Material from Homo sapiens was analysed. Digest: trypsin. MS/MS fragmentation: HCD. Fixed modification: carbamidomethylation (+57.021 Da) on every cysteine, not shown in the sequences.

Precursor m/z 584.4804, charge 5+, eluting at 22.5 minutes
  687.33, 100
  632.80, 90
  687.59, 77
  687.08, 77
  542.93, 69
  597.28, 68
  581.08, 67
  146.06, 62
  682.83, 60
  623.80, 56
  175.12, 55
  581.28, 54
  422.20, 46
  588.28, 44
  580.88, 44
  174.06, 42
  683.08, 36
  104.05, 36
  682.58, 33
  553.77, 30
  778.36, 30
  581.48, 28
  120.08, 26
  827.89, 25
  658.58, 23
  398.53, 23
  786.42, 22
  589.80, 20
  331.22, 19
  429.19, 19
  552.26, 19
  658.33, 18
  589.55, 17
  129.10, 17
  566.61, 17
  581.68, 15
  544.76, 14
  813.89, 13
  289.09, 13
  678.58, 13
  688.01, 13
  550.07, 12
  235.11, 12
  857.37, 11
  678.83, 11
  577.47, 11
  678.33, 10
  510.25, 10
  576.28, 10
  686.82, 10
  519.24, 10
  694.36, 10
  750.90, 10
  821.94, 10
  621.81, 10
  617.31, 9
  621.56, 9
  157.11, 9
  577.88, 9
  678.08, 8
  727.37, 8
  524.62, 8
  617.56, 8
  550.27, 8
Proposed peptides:
  (ac)-MDFQHRPGGKTGSGGVASSSESNRDRR (0.90)
Modified residues: acetylation on the N-terminus
Formula: C116H188N44O43S
Theoretical neutral mass: 2917.3598 Da
Bonds covered: 10 of 26
Protein match: Splicing factor 3A subunit 2 (SF3A2, Q15428)
Species: Homo sapiens
Order not shown by the fragments: F3-R6, P7-G15, S20-D25
Matched peaks:
  687.33, 100 (unknown)
  632.80, 90 (y11 2+)
  687.59, 77 (unknown)
  687.08, 77 (unknown)
  542.93, 69 (unknown)
  597.28, 68 (y10 2+)
  581.08, 67 (parent-NH3 5+)
  146.06, 62 (a1)
  682.83, 60 (unknown)
  623.80, 56 (y11-H2O 2+)
  175.12, 55 (y1)
  581.28, 54 (parent-NH3 5+ isotope)
  422.20, 46 (y11 3+)
  588.28, 44 (y10-H2O 2+)
  580.88, 44 (parent-H2O 5+)
  174.06, 42 (b1)
  683.08, 36 (unknown)
  104.05, 36 (immonium M)
  682.58, 33 (unknown)
  553.77, 30 (y9 2+)
  778.36, 30 (b15 2+)
  581.48, 28 (parent-NH3 5+ 2nd isotope)
  120.08, 26 (immonium F)
  827.89, 25 (b16 2+)
  658.58, 23 (unknown)
  398.53, 23 (y10 3+)
  786.42, 22 (unknown)
  589.80, 20 (unknown)
  331.22, 19 (y2)
  429.19, 19 (b6 2+)
  552.26, 19 (b16 3+)
  658.33, 18 (unknown)
  589.55, 17 (unknown)
  129.10, 17 (unknown)
  566.61, 17 (unknown)
  581.68, 15 (parent-NH3 5+ 3rd isotope)
  544.76, 14 (y9-H2O 2+)
  813.89, 13 (unknown)
  289.09, 13 (b2)
  678.58, 13 (unknown)
  688.01, 13 (y21 3+)
  550.07, 12 (unknown)
  235.11, 12 (unknown)
  857.37, 11 (b6)
  678.83, 11 (unknown)
  577.47, 11 (unknown)
  678.33, 10 (unknown)
  510.25, 10 (y8 2+)
  576.28, 10 (unknown)
  686.82, 10 (unknown)
  519.24, 10 (b15 3+)
  694.36, 10 (unknown)
  750.90, 10 (unknown)
  821.94, 10 (unknown)
  621.81, 10 (unknown)
  617.31, 9 (unknown)
  621.56, 9 (unknown)
  157.11, 9 (y1-H2O)
  577.88, 9 (unknown)
  678.08, 8 (unknown)
  727.37, 8 (unknown)
  524.62, 8 (unknown)
  617.56, 8 (unknown)
  550.27, 8 (unknown)